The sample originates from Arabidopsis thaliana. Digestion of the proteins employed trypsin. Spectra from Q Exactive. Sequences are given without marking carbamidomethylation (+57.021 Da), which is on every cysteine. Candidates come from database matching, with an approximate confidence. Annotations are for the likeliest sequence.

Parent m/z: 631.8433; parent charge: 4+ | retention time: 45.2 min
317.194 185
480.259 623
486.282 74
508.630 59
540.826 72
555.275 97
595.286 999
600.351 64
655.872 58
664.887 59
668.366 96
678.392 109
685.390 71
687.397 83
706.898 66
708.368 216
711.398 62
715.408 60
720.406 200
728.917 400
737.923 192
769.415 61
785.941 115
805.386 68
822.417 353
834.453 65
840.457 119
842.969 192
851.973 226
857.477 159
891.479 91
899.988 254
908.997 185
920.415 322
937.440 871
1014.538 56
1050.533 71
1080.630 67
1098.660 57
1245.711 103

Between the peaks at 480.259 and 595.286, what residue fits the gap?
Observed 115.027, residue mass 115.027, matched to aspartate (D).

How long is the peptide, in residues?
The peptide has 22 residues.

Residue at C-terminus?
R, arginine.

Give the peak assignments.
317.194 y_3, 480.259 y_4, 595.286 y_5, 708.368 y_6, 822.417 y_7, 937.440 y_8, 1050.533 y_9, 834.453 y_14++, 685.390 b_6, 857.477 b_8, 1098.660 b_10, 1245.711 b_11, 687.397 b_12++, 737.923 b_13++, 851.973 b_15++, 908.997 b_16++, 805.386 y_7-NH3, 920.415 y_8-NH3, 555.275 b_5-NH3, 668.366 b_6-NH3, 769.415 b_7-NH3, 840.457 b_8-NH3, 540.826 b_10-H2O++, 678.392 b_12-H2O++, 728.917 b_13-H2O++, 785.941 b_14-NH3++, 842.969 b_15-H2O++, 899.988 b_16-H2O++, 1014.538 b_18-NH3++

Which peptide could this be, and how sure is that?
- QSLKDLTAKLFQTIDNLDYAAR 0.99

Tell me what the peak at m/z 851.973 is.
That's b_15++ at m/z 851.973, in other words the first 15 residues (QSLKDLTAKLFQTID), charge 2+.

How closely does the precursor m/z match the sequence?
Taking 631.8406 as the calculated m/z, the error equals +4.3 ppm.

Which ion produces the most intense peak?
m/z 595.286 is assigned as y_5, that is, the last 5 residues (DYAAR), charge 1+.

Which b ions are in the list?
b6, b8, b10, b11, b12, b13, b15 and b16.